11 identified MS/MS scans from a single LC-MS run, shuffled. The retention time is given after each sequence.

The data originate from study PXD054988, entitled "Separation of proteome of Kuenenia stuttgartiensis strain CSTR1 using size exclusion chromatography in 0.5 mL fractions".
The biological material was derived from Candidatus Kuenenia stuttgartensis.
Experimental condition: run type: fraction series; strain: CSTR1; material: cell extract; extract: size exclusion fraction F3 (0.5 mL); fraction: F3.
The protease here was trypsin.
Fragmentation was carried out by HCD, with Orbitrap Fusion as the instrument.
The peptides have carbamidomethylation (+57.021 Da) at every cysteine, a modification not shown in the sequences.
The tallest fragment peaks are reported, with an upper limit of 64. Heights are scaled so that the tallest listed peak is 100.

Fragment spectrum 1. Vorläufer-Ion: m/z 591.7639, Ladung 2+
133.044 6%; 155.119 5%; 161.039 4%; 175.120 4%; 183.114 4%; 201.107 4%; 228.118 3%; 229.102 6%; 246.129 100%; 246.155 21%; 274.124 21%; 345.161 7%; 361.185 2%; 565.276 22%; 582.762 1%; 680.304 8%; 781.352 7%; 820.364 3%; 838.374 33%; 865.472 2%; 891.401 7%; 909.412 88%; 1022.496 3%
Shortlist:
1. CIAGTDGFDAR (firm, 99%)
What each peak is: 133.044 [a1], 175.120 [y1], 246.129 [a2], 246.155 [y2], 274.124 [b2], 345.161 [b3], 361.185 [y3], 565.276 [y5], 582.762 [precursor-H2O²⁺], 680.304 [y6], 781.352 [y7], 820.364 [y8-H2O], 838.374 [y8], 891.401 [y9-H2O], 909.412 [y9], 1022.496 [y10]
RT: 19.2 min

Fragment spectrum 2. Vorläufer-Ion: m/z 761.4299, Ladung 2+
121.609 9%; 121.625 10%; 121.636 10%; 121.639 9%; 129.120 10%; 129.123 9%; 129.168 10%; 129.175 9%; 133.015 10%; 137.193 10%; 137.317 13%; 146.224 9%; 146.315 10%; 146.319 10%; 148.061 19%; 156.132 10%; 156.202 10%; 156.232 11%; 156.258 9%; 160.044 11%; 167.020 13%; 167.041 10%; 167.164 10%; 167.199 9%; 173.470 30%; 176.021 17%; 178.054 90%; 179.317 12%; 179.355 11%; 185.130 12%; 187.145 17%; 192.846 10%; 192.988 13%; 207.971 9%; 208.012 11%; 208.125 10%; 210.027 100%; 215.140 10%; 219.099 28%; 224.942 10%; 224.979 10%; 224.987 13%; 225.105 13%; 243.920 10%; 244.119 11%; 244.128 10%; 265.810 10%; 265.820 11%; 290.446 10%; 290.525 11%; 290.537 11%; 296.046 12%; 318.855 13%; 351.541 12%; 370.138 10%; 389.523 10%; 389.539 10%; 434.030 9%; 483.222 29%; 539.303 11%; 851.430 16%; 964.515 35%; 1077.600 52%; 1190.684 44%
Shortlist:
1. TLQELEHILLLAE (firm, 99%)
What each peak is: 148.061 [y1], 187.145 [a2], 215.140 [b2], 219.099 [y2], 539.303 [b9²⁺], 851.430 [b7], 964.515 [b8], 1077.600 [b9], 1190.684 [b10]
RT: 38.1 min

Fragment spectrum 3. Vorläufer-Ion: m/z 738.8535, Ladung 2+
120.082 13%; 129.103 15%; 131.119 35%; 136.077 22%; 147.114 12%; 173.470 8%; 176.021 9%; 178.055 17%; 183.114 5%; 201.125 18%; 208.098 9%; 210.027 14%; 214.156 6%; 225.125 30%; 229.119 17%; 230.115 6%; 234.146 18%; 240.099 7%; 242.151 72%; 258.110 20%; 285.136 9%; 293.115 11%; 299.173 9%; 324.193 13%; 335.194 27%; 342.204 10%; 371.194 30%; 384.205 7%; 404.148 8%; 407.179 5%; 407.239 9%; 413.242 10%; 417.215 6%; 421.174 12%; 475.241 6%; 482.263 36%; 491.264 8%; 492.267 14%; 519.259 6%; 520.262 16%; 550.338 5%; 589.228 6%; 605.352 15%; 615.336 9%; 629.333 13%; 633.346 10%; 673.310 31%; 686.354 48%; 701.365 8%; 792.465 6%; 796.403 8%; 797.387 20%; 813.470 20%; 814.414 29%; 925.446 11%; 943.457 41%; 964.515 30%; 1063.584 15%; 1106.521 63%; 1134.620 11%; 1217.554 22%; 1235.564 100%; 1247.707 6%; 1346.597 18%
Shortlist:
1. IQEYEQGFFTSK (firm, 99%)
What each peak is: 120.082 [imm F], 129.103 [y1-H2O], 136.077 [imm Y], 147.114 [y1], 214.156 [a2], 225.125 [b2-NH3], 230.115 [int. QE-CO], 234.146 [y2], 240.099 [int. QE-H2O], 242.151 [b2], 258.110 [int. QE], 293.115 [int. EY], 335.194 [y3], 371.194 [b3], 421.174 [int. QEY], 482.263 [y4], 629.333 [y5], 673.310 [y11-H2O²⁺], 686.354 [y6], 796.403 [y7-H2O], 797.387 [y7-NH3], 814.414 [y7], 925.446 [y8-H2O], 943.457 [y8], 1106.521 [y9], 1217.554 [y10-H2O], 1235.564 [y10], 1346.597 [y11-NH3]
RT: 23.5 min

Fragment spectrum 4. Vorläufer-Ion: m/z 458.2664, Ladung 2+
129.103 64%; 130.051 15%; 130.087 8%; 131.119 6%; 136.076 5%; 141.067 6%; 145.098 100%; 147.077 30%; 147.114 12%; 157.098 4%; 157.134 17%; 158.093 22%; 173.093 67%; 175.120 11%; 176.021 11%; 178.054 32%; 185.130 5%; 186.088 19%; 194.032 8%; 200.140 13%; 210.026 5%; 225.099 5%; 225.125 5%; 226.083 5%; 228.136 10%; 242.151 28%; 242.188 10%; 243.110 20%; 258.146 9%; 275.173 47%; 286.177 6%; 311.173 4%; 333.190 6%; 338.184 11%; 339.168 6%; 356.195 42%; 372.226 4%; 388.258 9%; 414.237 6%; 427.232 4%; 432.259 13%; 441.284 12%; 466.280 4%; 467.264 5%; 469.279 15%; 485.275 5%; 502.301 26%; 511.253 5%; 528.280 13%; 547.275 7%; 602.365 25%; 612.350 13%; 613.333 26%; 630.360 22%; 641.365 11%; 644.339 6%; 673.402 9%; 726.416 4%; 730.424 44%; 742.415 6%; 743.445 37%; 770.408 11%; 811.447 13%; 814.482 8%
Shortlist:
1. TALQNIKQ (firm, 99%)
What each peak is: 130.051 [y1-NH3], 145.098 [a2], 147.077 [y1], 157.134 [int. AL-CO], 173.093 [b2], 185.130 [int. AL], 200.140 [int. NI-CO], 228.136 [int. NI], 242.151 [int. LQ], 242.188 [int. IK], 243.110 [int. QN], 258.146 [y2-NH3], 275.173 [y2], 286.177 [b3], 356.195 [int. LQN], 372.226 [y6²⁺], 388.258 [y3], 414.237 [b4], 427.232 [int. ALQN], 469.279 [int. LQNI], 485.275 [y4-NH3], 502.301 [y4], 511.253 [b5-NH3], 528.280 [b5], 613.333 [y5-NH3], 630.360 [y5], 641.365 [b6], 726.416 [y6-NH3], 743.445 [y6], 814.482 [y7]
RT: 15.3 min

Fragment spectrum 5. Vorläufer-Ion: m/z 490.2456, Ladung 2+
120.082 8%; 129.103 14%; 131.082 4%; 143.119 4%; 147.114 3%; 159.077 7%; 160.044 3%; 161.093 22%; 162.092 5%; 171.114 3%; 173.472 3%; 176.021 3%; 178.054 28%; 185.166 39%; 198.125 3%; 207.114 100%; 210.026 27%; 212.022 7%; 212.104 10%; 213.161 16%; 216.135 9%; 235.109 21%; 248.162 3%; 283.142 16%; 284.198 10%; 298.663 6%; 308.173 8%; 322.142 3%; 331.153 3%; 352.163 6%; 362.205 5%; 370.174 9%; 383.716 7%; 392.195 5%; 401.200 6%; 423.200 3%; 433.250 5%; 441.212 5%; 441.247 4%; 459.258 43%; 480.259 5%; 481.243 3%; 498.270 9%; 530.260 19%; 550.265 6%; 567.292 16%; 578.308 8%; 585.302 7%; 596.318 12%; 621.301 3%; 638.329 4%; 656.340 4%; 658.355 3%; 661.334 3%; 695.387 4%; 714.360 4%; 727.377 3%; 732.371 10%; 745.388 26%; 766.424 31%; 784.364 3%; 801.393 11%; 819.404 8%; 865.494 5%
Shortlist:
1. SFSKPNASAA (firm, 99%)
What each peak is: 120.082 [imm F], 161.093 [y2], 207.114 [a2], 235.109 [b2], 283.142 [int. PNA], 322.142 [b3], 370.174 [int. PNAS], 401.200 [b8-H2O²⁺], 441.212 [int. PNASA], 481.243 [precursor-H2O²⁺], 530.260 [y6], 658.355 [y7], 661.334 [b6], 714.360 [b7-H2O], 727.377 [y8-H2O], 732.371 [b7], 745.388 [y8], 801.393 [b8-H2O], 819.404 [b8]
RT: 14.2 min

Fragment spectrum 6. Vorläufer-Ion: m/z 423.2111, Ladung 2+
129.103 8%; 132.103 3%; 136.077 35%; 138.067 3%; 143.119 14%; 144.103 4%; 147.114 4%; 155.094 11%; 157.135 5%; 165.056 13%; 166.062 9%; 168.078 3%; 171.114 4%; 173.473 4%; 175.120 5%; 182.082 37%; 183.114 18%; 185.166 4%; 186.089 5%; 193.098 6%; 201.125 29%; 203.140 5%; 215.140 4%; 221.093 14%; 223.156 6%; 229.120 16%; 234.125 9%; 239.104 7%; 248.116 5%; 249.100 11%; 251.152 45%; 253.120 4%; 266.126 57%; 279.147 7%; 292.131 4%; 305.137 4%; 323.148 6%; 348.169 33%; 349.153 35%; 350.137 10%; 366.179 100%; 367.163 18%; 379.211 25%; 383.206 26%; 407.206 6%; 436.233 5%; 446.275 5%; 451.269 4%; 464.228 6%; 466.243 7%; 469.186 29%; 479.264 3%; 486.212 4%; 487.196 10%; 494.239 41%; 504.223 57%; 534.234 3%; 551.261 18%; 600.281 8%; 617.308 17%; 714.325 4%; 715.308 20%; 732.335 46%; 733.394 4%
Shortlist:
1. IDIHQGY (firm, 99%)
What each peak is: 136.077 [imm Y], 182.082 [y1], 201.125 [a2], 221.093 [y2-H2O], 229.120 [b2], 239.104 [y2], 323.148 [int. HQG], 349.153 [y3-H2O], 350.137 [y3-NH3], 366.179 [int. DIH], 367.163 [y3], 379.211 [int. IHQ], 436.233 [int. IHQG], 451.269 [a4], 479.264 [b4], 486.212 [y4-H2O], 487.196 [y4-NH3], 494.239 [int. DIHQ], 504.223 [y4], 600.281 [y5-NH3], 617.308 [y5], 714.325 [y6-H2O], 715.308 [y6-NH3], 732.335 [y6]
RT: 18.3 min

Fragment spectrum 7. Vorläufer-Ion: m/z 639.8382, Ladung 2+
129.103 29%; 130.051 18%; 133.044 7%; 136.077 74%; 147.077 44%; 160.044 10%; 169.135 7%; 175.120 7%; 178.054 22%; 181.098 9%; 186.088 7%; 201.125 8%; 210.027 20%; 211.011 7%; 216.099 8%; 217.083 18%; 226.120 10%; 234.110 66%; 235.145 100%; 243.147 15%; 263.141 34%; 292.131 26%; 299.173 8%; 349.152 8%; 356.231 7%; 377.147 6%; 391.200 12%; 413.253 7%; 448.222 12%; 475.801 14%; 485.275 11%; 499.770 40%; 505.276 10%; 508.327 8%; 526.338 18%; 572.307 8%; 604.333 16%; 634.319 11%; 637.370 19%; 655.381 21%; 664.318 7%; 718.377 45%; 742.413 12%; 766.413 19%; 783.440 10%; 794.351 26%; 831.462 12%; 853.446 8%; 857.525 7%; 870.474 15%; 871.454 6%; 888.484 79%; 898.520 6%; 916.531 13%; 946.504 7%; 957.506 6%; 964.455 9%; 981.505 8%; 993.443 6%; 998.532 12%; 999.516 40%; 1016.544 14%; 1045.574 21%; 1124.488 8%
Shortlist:
1. VYQGINKLESQ (firm, 99%)
What each peak is: 130.051 [y1-NH3], 136.077 [imm Y], 147.077 [y1], 186.088 [int. QG], 216.099 [y2-H2O], 217.083 [y2-NH3], 234.110 [y2], 235.145 [a2], 243.147 [int. NK], 263.141 [b2], 292.131 [int. YQ], 299.173 [int. QGI], 349.152 [int. YQG], 356.231 [int. INK], 391.200 [b3], 413.253 [int. GINK], 448.222 [b4], 485.275 [int. NKLE], 499.770 [y9-H2O²⁺], 604.333 [y5], 718.377 [y6], 831.462 [y7], 870.474 [y8-H2O], 871.454 [y8-NH3], 888.484 [y8], 898.520 [b8-H2O], 916.531 [b8], 998.532 [y9-H2O], 999.516 [y9-NH3], 1016.544 [y9], 1045.574 [b9]
RT: 19.3 min

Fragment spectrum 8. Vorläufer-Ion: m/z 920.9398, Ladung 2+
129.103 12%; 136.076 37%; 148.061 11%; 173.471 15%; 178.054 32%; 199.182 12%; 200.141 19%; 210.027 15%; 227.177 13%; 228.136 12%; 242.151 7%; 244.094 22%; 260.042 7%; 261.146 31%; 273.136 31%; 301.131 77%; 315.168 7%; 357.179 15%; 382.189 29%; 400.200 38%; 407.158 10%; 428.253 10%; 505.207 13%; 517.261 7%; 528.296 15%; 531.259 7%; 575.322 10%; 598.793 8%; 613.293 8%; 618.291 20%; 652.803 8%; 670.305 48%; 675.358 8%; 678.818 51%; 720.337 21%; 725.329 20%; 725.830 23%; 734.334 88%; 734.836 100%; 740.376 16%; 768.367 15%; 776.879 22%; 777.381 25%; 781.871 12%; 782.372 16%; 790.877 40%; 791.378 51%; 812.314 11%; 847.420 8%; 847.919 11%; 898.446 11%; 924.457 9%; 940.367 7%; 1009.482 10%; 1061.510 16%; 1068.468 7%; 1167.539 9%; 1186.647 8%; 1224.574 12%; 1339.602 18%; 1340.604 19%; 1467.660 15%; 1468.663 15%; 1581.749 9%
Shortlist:
1. HYVKPDGTYYDQLLE (firm, 99%)
What each peak is: 136.076 [imm Y], 148.061 [y1], 199.182 [int. LL-CO], 227.177 [int. LL], 242.151 [int. QL], 244.094 [int. DQ], 261.146 [y2], 273.136 [a2], 301.131 [b2], 357.179 [int. DQL], 382.189 [b3-H2O], 400.200 [b3], 407.158 [int. YDQ], 528.296 [b4], 531.259 [b9²⁺], 670.305 [b11²⁺], 725.329 [b12-H2O²⁺], 725.830 [b12-H2O²⁺ iso1], 734.334 [b12²⁺], 734.836 [b12²⁺ iso1], 740.376 [b6], 781.871 [b13-H2O²⁺], 782.372 [b13-H2O²⁺ iso1], 790.877 [b13²⁺], 791.378 [b13²⁺ iso1], 847.420 [b14²⁺], 847.919 [b14²⁺ iso1], 898.446 [b8], 1061.510 [b9], 1224.574 [b10], 1339.602 [b11], 1340.604 [b11 iso1], 1467.660 [b12], 1468.663 [b12 iso1]
RT: 25.3 min

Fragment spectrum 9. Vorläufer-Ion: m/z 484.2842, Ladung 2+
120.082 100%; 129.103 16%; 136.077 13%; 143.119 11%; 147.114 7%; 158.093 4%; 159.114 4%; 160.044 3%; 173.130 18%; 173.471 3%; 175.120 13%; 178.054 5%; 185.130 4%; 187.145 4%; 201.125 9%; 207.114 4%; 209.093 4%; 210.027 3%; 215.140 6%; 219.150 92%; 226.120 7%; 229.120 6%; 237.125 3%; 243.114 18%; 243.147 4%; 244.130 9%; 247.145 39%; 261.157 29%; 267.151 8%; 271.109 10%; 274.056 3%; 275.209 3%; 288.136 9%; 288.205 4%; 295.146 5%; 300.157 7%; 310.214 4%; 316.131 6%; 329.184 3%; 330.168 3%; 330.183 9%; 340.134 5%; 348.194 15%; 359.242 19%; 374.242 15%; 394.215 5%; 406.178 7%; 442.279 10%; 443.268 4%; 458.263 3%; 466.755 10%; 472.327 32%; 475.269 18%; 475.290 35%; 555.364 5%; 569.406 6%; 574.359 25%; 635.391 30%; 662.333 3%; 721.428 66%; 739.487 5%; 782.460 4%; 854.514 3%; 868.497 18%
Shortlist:
1. VFFVTLNK (firm, 99%)
What each peak is: 120.082 [imm F], 129.103 [y1-H2O], 147.114 [y1], 173.130 [int. VT-CO], 187.145 [int. TL-CO], 201.125 [int. VT], 215.140 [int. TL], 219.150 [a2], 243.147 [y2-H2O], 244.130 [y2-NH3], 247.145 [b2], 261.157 [y2], 267.151 [int. FF-CO], 295.146 [int. FF], 329.184 [int. TLN], 330.183 [int. FVT-H2O], 348.194 [int. FVT], 374.242 [y3], 394.215 [b3], 458.263 [y4-NH3], 475.269 [b4-H2O], 475.290 [y4], 574.359 [y5], 721.428 [y6], 868.497 [y7]
RT: 25.9 min

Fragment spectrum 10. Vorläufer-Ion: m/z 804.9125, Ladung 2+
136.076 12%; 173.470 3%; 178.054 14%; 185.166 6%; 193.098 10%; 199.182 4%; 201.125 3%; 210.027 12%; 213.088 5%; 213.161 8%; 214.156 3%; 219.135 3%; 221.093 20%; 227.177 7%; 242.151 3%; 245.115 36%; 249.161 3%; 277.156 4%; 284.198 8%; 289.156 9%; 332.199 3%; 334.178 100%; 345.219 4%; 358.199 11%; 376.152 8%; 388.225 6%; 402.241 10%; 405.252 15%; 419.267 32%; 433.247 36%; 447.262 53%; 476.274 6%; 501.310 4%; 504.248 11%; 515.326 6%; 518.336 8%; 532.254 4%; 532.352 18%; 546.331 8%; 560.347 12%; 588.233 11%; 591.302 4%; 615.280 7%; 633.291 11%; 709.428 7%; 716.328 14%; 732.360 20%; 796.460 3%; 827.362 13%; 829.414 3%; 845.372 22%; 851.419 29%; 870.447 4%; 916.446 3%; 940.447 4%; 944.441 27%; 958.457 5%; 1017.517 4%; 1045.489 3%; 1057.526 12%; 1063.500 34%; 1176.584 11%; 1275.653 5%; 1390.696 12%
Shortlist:
1. GYIVLPDPYDKEVT (firm, 99%)
What each peak is: 136.076 [imm Y], 193.098 [a2], 201.125 [y2-H2O], 219.135 [y2], 221.093 [b2], 334.178 [b3], 376.152 [int. DPY], 405.252 [a4], 433.247 [b4], 476.274 [y4], 504.248 [int. PYDK], 518.336 [a5], 532.254 [y9²⁺], 546.331 [b5], 588.233 [int. PDPYD], 591.302 [y5], 633.291 [int. PYDKE], 716.328 [int. PDPYDK], 732.360 [int. PYDKEV], 851.419 [y7], 1045.489 [y9-H2O], 1063.500 [y9], 1176.584 [y10], 1275.653 [y11], 1390.696 [b12]
RT: 27.9 min

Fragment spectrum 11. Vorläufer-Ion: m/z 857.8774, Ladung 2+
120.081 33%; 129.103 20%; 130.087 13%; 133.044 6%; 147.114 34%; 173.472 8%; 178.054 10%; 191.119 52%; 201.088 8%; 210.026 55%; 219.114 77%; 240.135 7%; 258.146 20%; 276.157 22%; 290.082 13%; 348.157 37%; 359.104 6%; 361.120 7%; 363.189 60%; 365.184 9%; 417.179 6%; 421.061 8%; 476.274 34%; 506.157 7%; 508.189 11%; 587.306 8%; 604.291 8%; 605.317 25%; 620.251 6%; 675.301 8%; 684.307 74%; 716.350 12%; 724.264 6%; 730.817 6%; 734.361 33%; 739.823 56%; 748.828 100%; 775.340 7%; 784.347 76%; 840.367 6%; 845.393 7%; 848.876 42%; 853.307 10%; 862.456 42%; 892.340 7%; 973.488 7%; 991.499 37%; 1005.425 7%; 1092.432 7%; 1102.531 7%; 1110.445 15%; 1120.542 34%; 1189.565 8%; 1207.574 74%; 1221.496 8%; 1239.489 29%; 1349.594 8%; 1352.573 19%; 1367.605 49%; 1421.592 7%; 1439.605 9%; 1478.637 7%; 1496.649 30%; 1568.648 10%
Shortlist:
1. FAECSEEKEELSEK (firm, 99%)
What each peak is: 120.081 [imm F], 129.103 [y1-H2O], 130.087 [y1-NH3], 133.044 [imm C(cam)], 147.114 [y1], 191.119 [a2], 201.088 [int. AE], 219.114 [b2], 258.146 [y2-H2O], 276.157 [y2], 290.082 [int. EC], 348.157 [b3], 361.120 [int. AEC], 363.189 [y3], 476.274 [y4], 506.157 [int. ECSE], 508.189 [b4], 587.306 [y5-H2O], 604.291 [y10²⁺], 605.317 [y5], 620.251 [b10²⁺], 675.301 [y11-H2O²⁺], 684.307 [y11²⁺], 716.350 [y6-H2O], 724.264 [b6], 734.361 [y6], 739.823 [y12-H2O²⁺], 748.828 [y12²⁺], 775.340 [y13-H2O²⁺], 784.347 [y13²⁺], 848.876 [precursor-H2O²⁺], 853.307 [b7], 862.456 [y7], 973.488 [y8-H2O], 991.499 [y8], 1092.432 [b9-H2O], 1102.531 [y9-H2O], 1110.445 [b9], 1120.542 [y9], 1189.565 [y10-H2O], 1207.574 [y10], 1239.489 [b10], 1349.594 [y11-H2O], 1352.573 [b11], 1367.605 [y11], 1421.592 [b12-H2O], 1439.605 [b12], 1478.637 [y12-H2O], 1496.649 [y12], 1568.648 [b13]
RT: 16.4 min